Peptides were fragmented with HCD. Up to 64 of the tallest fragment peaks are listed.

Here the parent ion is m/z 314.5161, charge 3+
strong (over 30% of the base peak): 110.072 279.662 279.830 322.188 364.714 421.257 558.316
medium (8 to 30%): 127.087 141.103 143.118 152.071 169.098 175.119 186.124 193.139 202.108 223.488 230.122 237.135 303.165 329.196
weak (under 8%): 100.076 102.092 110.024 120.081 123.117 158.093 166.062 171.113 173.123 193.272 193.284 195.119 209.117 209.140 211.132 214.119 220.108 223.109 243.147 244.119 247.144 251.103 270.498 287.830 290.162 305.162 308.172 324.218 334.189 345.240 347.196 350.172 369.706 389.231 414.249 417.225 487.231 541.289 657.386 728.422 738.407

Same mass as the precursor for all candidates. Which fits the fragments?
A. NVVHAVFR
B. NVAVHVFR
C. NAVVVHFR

Choice B (NVAVHVFR). Matched ions (b and y): 8 for A, 12 for B and 7 for C.

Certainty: 99%
Fragment matches: 175.119 (y1), 322.188 (y2), 421.257 (y3), 211.132 (y3²⁺), 558.316 (y4), 279.662 (y4²⁺), 657.386 (y5), 329.196 (y5²⁺), 728.422 (y6), 364.714 (y6²⁺), 414.249 (y7²⁺), 214.119 (b2), 158.093 (y1-NH3), 305.162 (y2-NH3), 541.289 (y4-NH3), 186.124 (a2), 143.118 (internal VA-CO), 171.113 (internal VA), 209.140 (internal VH-CO), 237.135 (internal VH), 247.144 (internal VF), 308.172 (internal AVH), 110.072 (H immonium), 120.081 (F immonium)